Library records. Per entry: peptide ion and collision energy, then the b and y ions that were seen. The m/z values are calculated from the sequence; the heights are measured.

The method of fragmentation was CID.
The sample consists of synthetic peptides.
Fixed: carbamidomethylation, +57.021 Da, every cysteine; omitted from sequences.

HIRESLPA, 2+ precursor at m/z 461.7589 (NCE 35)
187.108 | 59 [y2]; 251.150 | 8 [b2]; 300.192 | 3 [y3];
312.167 | 2 [b5++]; 368.709 | 17 [b6++]; 387.224 | 2 [y4];
407.251 | 2 [b3]; 417.235 | 35 [b7++]; 536.294 | 2 [b4];
623.326 | 4 [b5]; 672.367 | 20 [y6]; 736.410 | 100 [b6];
785.452 | 9 [y7]

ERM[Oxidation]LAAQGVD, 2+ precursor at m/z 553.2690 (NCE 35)
233.113 | 2 [y2]; 290.135 | 4 [y3]; 408.705 | 2 [b7++];
418.193 | 8 [y4]; 433.186 | 1 [b3]; 437.216 | 8 [b8++];
486.750 | 100 [b9++]; 489.230 | 10 [y5]; 546.270 | 3 [b4];
617.308 | 10 [b5]; 688.345 | 9 [b6]; 816.403 | 13 [b7];
873.425 | 6 [b8]

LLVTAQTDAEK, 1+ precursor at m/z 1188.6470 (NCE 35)
347.193 | 6 [y3]; 427.292 | 3 [b4]; 462.219 | 12 [y4];
498.329 | 10 [b5]; 563.267 | 53 [y5]; 626.387 | 13 [b6];
691.326 | 31 [y6]; 727.435 | 16 [b7]; 762.363 | 50 [y7];
842.462 | 37 [b8]; 863.411 | 100 [y8]; 913.499 | 28 [b9];
962.479 | 75 [y9]; 1042.542 | 52 [b10]; 1075.563 | 8 [y10]

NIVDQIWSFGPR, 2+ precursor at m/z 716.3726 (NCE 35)
228.134 | 10 [b2]; 272.172 | 12 [y2]; 327.203 | 17 [b3];
329.193 | 35 [y3]; 442.230 | 5 [b4]; 476.262 | 36 [y4];
553.275 | 3 [y9++]; 563.294 | 82 [y5]; 570.288 | 12 [b5];
602.809 | 25 [y10++]; 659.351 | 3 [y11++]; 683.372 | 57 [b6];
749.373 | 100 [y6]; 862.457 | 29 [y7]; 869.452 | 44 [b7];
956.484 | 17 [b8]; 990.516 | 17 [y8]; 1103.552 | 21 [b9];
1105.542 | 58 [y9]; 1160.573 | 13 [b10]; 1204.611 | 69 [y10]

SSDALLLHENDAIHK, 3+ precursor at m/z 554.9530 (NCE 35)
175.071 | 3 [b2]; 290.098 | 4 [b3]; 361.135 | 3 [b4];
468.293 | 2 [y4]; 474.219 | 3 [b5]; 482.236 | 7 [y8++];
538.778 | 10 [y9++]; 587.304 | 3 [b6]; 595.320 | 14 [y10++];
651.862 | 16 [y11++]; 687.380 | 24 [y12++]; 744.894 | 100 [y13++];
758.873 | 3 [b14++]; 788.410 | 8 [y14++]